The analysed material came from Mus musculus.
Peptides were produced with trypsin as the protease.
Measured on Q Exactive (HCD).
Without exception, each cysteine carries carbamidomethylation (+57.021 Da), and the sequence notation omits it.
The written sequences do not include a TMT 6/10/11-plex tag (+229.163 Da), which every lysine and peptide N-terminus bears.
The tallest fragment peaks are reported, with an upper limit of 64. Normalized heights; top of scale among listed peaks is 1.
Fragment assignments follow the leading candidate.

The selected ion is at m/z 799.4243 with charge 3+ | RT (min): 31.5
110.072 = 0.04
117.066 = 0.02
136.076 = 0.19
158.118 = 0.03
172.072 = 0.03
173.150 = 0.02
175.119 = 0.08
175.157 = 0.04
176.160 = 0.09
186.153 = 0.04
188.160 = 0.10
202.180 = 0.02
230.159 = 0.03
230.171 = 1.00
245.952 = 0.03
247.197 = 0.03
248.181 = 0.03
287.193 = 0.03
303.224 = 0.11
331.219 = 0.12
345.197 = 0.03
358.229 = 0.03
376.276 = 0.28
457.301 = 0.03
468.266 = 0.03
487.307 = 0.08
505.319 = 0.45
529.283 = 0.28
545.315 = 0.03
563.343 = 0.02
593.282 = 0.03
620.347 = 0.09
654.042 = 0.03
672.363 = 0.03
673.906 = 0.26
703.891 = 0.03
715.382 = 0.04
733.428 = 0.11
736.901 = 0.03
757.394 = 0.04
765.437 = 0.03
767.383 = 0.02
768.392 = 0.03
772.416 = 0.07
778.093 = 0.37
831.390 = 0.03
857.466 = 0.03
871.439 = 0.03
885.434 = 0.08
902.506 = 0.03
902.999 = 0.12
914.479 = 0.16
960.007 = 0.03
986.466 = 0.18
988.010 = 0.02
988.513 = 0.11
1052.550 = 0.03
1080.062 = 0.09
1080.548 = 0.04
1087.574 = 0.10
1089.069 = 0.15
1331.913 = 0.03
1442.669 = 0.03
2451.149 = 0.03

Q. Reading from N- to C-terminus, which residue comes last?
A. K = lysine.

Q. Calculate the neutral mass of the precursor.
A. 2395.251 Da, the result of (m/z minus 1.00728) times 3.

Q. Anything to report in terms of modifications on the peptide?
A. Yes. Modification list: oxidation on M2.

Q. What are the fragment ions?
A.
* 230.171 = whole tag
* 505.319 = y2
* 778.093 = parent-CH4SO+++
* 376.276 = y1
* 529.283 = b3-CH4SO
* 673.906 = y7++
* 986.466 = b7-CH4SO
* 331.219 = b1
* 303.224 = a1
* 733.428 = y4
* 620.347 = y3
* 487.307 = y2-H2O
* 757.394 = b5-CH4SO
* 593.282 = b3
* 768.392 = b9++
* 960.007 = y12++
* 902.506 = y11++
* 871.439 = b6-CH4SO

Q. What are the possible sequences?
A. TM[Oxidation]DVENDKQQLDEK (confidence 99%)

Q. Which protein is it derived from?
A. Myosin-1 (Myh1, Q5SX40), residues 1073 to 1086.

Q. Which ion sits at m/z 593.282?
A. The peak at m/z 593.282 is the ion b3, which here means the first 3 residues (TMD), charge 1+.